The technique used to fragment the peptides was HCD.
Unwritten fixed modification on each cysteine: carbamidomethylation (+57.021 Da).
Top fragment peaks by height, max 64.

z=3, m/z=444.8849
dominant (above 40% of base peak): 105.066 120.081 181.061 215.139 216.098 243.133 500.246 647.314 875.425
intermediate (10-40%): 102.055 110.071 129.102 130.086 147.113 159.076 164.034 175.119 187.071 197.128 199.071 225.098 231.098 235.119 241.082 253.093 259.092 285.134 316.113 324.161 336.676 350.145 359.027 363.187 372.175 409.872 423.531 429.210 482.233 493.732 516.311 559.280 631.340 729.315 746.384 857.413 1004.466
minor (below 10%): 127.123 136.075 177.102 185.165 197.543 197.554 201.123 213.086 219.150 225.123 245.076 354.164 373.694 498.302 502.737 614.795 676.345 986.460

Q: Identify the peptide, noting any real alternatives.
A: SQLEEVFHSEK (prob. 0.99)

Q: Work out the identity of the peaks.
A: 147.113 y1 | 363.187 y3 | 500.246 y4 | 647.314 y5 | 324.161 y5++ | 746.384 y6 | 373.694 y6++ | 875.425 y7 | 1004.466 y8 | 502.737 y8++ | 559.280 y9++ | 216.098 b2 | 129.102 y1-H2O | 130.086 y1-NH3 | 482.233 y4-H2O | 857.413 y7-H2O | 429.210 y7-H2O++ | 986.460 y8-H2O | 493.732 y8-H2O++ | 614.795 y10-NH3++ | 199.071 b2-NH3 | 215.139 LE-CO internal | 225.098 HS internal | 225.123 LE-H2O internal | 231.098 EE-CO internal | 241.082 EE-H2O internal | 243.133 LE internal | 259.092 EE internal | 285.134 FH internal | 354.164 LEE-H2O internal | 372.175 LEE internal | 102.055 immonium E | 110.071 immonium H | 120.081 immonium F

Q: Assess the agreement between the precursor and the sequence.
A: The m/z should be 444.8859 in theory, so the error is -2.2 ppm.

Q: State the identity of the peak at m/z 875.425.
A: That's y7 at m/z 875.425, in other words the last 7 residues (EVFHSEK), charge 1+.

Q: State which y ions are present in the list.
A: y1, y3, y4, y5, y6, y7, y8 and y9.